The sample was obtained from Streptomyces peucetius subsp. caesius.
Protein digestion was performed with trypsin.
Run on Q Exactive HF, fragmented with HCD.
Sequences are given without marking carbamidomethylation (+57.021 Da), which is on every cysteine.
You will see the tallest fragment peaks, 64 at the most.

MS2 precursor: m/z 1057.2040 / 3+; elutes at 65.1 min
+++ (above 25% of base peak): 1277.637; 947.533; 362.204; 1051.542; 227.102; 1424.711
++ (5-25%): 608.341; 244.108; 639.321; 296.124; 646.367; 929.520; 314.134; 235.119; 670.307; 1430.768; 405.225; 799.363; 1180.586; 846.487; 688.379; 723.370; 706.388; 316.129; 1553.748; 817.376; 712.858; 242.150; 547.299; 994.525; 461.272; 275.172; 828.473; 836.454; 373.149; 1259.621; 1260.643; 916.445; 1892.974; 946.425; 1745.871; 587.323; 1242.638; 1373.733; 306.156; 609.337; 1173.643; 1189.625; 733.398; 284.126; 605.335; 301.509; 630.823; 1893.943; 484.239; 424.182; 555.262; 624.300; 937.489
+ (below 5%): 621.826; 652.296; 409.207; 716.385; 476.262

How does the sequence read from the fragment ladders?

The precursor at m/z 1057.2040 with charge 3+ has a neutral mass of 3168.590 Da.

Start at 19.018 (water plus a proton) and follow the y series from the C-terminus:
y ion 275.172: +256.154 = possibly K + Q (order not shown)
y ion 362.204: +87.032 = S
y ion 461.272: +99.068 = V
y ion 608.341: +147.069 = F
y ion 723.370: +115.029 = D
y ion 836.454: +113.084 = L/I
y ion 937.489: +101.035 = T
y ion 994.525: +57.036 = G
y ion 1051.542: +57.017 = G
y ion 1180.586: +129.044 = E
y ion 1277.637: +97.051 = P
y ion 1424.711: +147.074 = F
y ion 1553.748: +129.037 = E
Remaining mass between the last y ion and MH+: 1615.85 = an unread stretch

b series | from N-terminus | start H+ (1.007):
b2 242.150: +241.143 = possibly L/I + Q (order not shown)
b4 476.262: +234.112 = possibly A + Y, or F + S, or H + P (order not shown)
b5 547.299: +71.037 = A
b6 646.367: +99.068 = V
b7 733.398: +87.031 = S
b8 846.487: +113.089 = L/I
b9 947.533: +101.046 = T
b11 1173.643: +226.110 = possibly E + P (order not shown)
b ion 1430.768: +257.125 = possibly A + W, or E + K (order not shown)
b ion 1745.871: +315.103 = possibly E + W (order not shown)

Across the two ladders, b 1430.768 to the complement of y 1553.748: 186.09 = W

Combined: [gap 241.143][gap 234.112]AVSLT[gap 226.110][gap 257.125]WEFPEGGTLDFVS[gap 256.154]. These steps give only the mass of each gap. L stands for leucine or isoleucine, which have the same mass.

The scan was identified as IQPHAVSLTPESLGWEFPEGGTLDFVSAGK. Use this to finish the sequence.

IQ weighs 241.143, for the gap of 241.143.
PH weighs 234.112, for the gap of 234.112.
PE weighs 226.095, for the gap of 226.110.
SLG weighs 257.138, for the gap of 257.125.
AGK weighs 256.154, for the gap of 256.154.
Its calculated mass is 3168.577 Da, and the precursor gives 3168.590.

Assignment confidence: 99%
Identified fragments:
- 227.102: internal-PE
- 235.119: internal-PH
- 242.150: b2
- 244.108: internal-GW
- 275.172: y3
- 284.126: internal-PEG
- 296.124: internal-PES-H2O
- 306.156: internal-PHA
- 314.134: internal-PES
- 316.129: internal-WE
- 362.204: y4
- 373.149: internal-GWE
- 405.225: internal-PHAV
- 461.272: y5
- 476.262: b4
- 484.239: internal-PESLG
- 547.299: b5
- 587.323: b11++
- 608.341: y6
- 621.826: b12-H2O++
- 639.321: y13++
- 646.367: b6
- 712.858: y14++
- 716.385: b7-NH3
- 723.370: y7
- 733.398: b7
- 828.473: b8-H2O
- 836.454: y8
- 846.487: b8
- 929.520: b9-H2O
- 937.489: y9
- 947.533: b9
- 994.525: y10
- 1051.542: y11
- 1173.643: b11
- 1180.586: y12
- 1242.638: b12-H2O
- 1259.621: y13-H2O
- 1260.643: b12
- 1277.637: y13
- 1373.733: b13
- 1424.711: y14
- 1430.768: b14
- 1553.748: y15
- 1745.871: b16
- 1892.974: b17